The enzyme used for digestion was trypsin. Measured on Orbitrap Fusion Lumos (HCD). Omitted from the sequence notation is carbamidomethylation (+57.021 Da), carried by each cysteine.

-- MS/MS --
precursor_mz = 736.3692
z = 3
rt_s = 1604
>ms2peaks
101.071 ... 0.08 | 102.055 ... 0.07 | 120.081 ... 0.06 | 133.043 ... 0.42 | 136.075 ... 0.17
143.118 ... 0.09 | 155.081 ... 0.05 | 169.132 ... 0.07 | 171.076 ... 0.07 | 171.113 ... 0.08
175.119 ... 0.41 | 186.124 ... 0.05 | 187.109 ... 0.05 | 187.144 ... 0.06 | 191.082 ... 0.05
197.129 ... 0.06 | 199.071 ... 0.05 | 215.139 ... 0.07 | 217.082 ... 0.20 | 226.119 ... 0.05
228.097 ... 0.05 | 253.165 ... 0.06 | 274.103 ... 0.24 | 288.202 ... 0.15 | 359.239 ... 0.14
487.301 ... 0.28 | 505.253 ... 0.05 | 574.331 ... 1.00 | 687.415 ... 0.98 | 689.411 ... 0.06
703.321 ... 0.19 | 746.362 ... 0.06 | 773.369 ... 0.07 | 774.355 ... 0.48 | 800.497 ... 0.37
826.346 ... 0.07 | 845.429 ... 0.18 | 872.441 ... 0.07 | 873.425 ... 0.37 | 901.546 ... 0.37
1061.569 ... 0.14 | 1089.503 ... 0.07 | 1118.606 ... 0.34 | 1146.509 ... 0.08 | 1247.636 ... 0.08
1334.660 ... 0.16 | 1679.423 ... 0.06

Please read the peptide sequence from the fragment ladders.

Since the precursor at m/z 736.3692 has charge 3+, its neutral mass is 2206.086 Da.

y ions: C-terminus first, starting mass water plus a proton (19.018):
y1 175.119: +156.101 = R
y2 288.202: +113.083 = L/I
y3 359.239: +71.037 = A
y4 487.301: +128.062 = Q
y5 574.331: +87.030 = S
y6 687.415: +113.084 = L/I
y7 800.497: +113.082 = L/I
y8 901.546: +101.049 = T
y9 1061.569: +160.023 = C(+57.02)
y10 1118.606: +57.037 = G
y11 1247.636: +129.030 = E
y12 1334.660: +87.024 = S
The gap from the last y ion to the whole peptide (MH+) is 872.43, which corresponds to a stretch of undetermined residues

b fragments, read from the N-terminus, starting with one proton (1.007):
b? 703.321: +702.314 = a stretch of undetermined residues
b? 774.355: +71.034 = A
b? 873.425: +99.070 = V
b? 1089.503: +216.078 = a gap that fits D + T, or E + S (order open)
b? 1146.509: +57.006 = G

Partial sequence: {702.314}AVSEGCTLLSQALR. L is written for L/I.

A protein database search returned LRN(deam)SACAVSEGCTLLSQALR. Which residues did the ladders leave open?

702.314 = LRN(deam)SAC(cam) (calculated 702.312)
Its calculated mass is 2206.083 Da, and the precursor gives 2206.086.

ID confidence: probable
Ion assignments: 101.071 imm. Q | 102.055 imm. E | 133.043 imm. C(cam) | 143.118 internal AV-CO | 171.113 internal AV | 175.119 y1 | 187.109 internal VS | 187.144 internal TL-CO | 197.129 internal TL-H2O | 199.071 internal SE-H2O | 215.139 internal TL | 217.082 internal SE | 253.165 b2-NH3 | 274.103 internal N(deam)SA | 288.202 y2 | 359.239 y3 | 487.301 y4 | 574.331 y5 | 687.415 y6 | 703.321 b6 | 746.362 a7 | 774.355 b7 | 800.497 y7 | 845.429 a8 | 873.425 b8 | 901.546 y8 | 1061.569 y9 | 1089.503 b10 | 1118.606 y10 | 1146.509 b11 | 1247.636 y11 | 1334.660 y12